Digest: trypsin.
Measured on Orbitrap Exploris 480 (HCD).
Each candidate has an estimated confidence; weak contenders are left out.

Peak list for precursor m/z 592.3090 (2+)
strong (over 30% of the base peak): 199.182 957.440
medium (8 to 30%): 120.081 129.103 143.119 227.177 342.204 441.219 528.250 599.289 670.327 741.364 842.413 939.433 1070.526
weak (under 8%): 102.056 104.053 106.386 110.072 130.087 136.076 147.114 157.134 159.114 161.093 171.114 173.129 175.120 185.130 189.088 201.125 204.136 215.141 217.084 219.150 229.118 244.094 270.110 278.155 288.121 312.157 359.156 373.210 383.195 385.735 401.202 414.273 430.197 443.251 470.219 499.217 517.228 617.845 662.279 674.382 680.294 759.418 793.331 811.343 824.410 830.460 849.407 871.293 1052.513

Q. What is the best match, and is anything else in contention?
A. LLDTAAASYMK
Confidence: 0.99
Could also be: nothing close

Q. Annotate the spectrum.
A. 104.053 -> imm(M), 129.103 -> y1-H2O, 130.087 -> y1-NH3, 136.076 -> imm(Y), 147.114 -> y1, 189.088 -> int(DT-CO), 199.182 -> a2, 201.125 -> int(LD-CO), 217.084 -> int(DT), 227.177 -> b2, 229.118 -> int(LD), 270.110 -> int(DTA-H2O), 278.155 -> y2, 288.121 -> int(DTA), 342.204 -> b3, 359.156 -> int(DTAA), 401.202 -> int(LDTA), 441.219 -> y3, 443.251 -> b4, 470.219 -> y9-H2O++, 528.250 -> y4, 599.289 -> y5, 670.327 -> y6, 741.364 -> y7, 842.413 -> y8, 939.433 -> y9-H2O, 957.440 -> y9, 1052.513 -> y10-H2O, 1070.526 -> y10